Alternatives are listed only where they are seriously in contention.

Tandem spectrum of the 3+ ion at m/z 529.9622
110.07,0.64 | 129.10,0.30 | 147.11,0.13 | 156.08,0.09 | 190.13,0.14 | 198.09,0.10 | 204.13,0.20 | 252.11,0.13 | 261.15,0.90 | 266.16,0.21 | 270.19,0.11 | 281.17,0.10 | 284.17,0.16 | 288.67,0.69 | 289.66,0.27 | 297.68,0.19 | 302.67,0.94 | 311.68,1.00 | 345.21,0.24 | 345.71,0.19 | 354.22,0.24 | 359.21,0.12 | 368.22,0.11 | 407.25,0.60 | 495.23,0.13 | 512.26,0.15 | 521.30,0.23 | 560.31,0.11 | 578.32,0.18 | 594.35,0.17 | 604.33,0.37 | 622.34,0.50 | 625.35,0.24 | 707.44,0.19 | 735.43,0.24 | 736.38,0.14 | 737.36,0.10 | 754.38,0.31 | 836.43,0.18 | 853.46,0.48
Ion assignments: imm. H (110.07), y1-H2O (129.10), y1 (147.11), b3++ (204.13), int HN (252.11), b4++ (261.15), y2-H2O (266.16), b2 (270.19), y2 (284.17), b5-H2O++ (302.67), b5++ (311.68), b6-H2O++ (359.21), b6++ (368.22), b3 (407.25), y4-NH3 (495.23), y4 (512.26), b4 (521.30), a5 (594.35), b5-H2O (604.33), b5 (622.34), y5 (625.35), a6 (707.44), b6 (735.43), y6-H2O (736.38), y6-NH3 (737.36), y6 (754.38), y7-NH3 (836.43), y7 (853.46)
First choice: RLHNTIVEINNHK (confident, 99%)
Modifications: none | Chemical formula: C68H114N24O20 | Matched intensity: 78% | Bond coverage: 10 of 12 | Protein: Structural maintenance of chromosomes protein 4 (SMC4, Q9NTJ3) | Measured neutral mass: 1586.865 Da

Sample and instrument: The specimen is from Homo sapiens. Sample details: strain: SW480; material: cells; extract: cytoplasmic fraction; treatment: KP772; method: shotgun LC-MS/MS, Q Exactive. The proteins had been digested by trypsin. Fragmentation by HCD.